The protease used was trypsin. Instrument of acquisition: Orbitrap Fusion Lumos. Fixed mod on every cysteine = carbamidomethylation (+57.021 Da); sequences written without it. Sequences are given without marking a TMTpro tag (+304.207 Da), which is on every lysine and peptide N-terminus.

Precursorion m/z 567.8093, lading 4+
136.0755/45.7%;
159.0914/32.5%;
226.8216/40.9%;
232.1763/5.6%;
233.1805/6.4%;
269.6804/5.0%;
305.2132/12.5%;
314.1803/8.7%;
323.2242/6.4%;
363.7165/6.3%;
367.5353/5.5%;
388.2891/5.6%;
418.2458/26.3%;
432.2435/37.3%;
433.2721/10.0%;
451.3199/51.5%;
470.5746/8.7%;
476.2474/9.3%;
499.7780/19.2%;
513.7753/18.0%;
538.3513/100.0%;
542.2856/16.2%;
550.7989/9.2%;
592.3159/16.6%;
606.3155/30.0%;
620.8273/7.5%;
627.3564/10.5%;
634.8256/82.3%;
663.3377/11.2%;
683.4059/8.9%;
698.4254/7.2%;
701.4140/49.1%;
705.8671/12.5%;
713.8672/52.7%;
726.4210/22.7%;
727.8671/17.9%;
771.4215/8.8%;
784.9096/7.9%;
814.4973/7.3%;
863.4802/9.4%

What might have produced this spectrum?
{"QHGVHYGQGWLYSK": "99%"}

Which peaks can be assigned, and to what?
ion	m/z
y1	451.3199
y2	538.3513
y2++	269.6804
y3	701.4140
y4	814.4973
b1	433.2721
b3	627.3564
b3++	314.1803
b4	726.4210
b4++	363.7165
b5	863.4802
b5++	432.2435
b6++	513.7753
b7++	542.2856
b8++	606.3155
b9++	634.8256
b10++	727.8671
y3-H2O	683.4059
a4	698.4254
immonium Y	136.0755
immonium W	159.0914
cleaved tag	305.2132

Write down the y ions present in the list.
y1, y2, y3 and y4.

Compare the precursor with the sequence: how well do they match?
The theoretical value, m/z 567.8097, yields a relative error of -0.7 ppm.

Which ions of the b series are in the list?
b1, b3, b4, b5, b6, b7, b8, b9 and b10.